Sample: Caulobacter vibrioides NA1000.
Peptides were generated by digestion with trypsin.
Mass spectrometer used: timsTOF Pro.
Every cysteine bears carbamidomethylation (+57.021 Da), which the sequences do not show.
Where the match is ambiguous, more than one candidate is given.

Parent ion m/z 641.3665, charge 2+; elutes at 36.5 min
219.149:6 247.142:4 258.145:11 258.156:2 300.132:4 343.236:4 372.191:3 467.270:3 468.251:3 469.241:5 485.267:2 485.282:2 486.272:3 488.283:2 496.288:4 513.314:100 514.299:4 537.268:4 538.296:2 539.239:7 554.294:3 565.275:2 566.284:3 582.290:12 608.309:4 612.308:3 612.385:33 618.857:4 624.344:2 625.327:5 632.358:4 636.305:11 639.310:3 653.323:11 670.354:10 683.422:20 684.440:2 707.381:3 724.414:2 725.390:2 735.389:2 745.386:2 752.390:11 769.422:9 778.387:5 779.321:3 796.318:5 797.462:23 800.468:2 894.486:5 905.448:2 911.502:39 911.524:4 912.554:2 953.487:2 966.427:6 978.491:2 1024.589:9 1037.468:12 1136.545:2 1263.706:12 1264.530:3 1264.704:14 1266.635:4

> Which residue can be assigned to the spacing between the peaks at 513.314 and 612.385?
Gap 99.071: valine (V), residue mass 99.068.

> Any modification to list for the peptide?
No.

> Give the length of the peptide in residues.
Number of residues: 12.

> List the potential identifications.
SGLLNNAVPQLR
How sure: 99%

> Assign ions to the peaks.
- b3, 258.15
- int NNA, 300.13
- b5-H2O, 467.27
- b5-NH3, 468.25
- b5, 485.27
- y4-NH3, 496.29
- y4, 513.31
- b6-NH3, 582.29
- y5, 612.39
- prec-H2O(2+), 632.36
- b7-NH3, 653.32
- b7, 670.35
- y6, 683.42
- b8-NH3, 752.39
- b8, 769.42
- y7, 797.46
- y8-NH3, 894.49
- y8, 911.50
- y9, 1024.59

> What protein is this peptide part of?
TonB-dependent receptor (CCNA_01830, A0A0H3CAE7), residues 347 to 358.